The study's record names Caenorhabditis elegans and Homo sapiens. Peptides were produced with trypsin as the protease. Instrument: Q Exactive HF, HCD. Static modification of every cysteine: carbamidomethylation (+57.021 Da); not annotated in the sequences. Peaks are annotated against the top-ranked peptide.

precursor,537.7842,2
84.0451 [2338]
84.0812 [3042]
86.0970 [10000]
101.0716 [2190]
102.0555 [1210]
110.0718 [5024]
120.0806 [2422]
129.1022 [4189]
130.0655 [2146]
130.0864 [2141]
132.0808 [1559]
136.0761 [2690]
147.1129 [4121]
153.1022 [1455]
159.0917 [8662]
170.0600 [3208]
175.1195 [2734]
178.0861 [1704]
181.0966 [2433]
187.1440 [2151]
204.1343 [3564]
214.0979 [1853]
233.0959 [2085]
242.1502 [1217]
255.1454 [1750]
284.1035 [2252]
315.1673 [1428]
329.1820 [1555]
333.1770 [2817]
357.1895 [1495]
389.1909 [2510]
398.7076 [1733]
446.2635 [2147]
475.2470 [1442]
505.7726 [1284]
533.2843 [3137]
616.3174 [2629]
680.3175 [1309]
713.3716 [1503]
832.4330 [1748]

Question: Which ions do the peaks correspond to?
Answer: y1 = 147.1129; y2 = 204.1343; y3 = 333.1770; y4 = 446.2635; y1-H2O = 129.1022; y1-NH3 = 130.0864; y3-H2O = 315.1673; b2-NH3 = 284.1035; internal-TQV = 329.1820; imm. E-H2O = 84.0451; imm. K-NH3 = 84.0812; imm. L/I = 86.0970; imm. Q = 101.0716; imm. E = 102.0555; imm. W = 159.0917

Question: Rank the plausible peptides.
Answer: WNTQVIEGK, probability 99%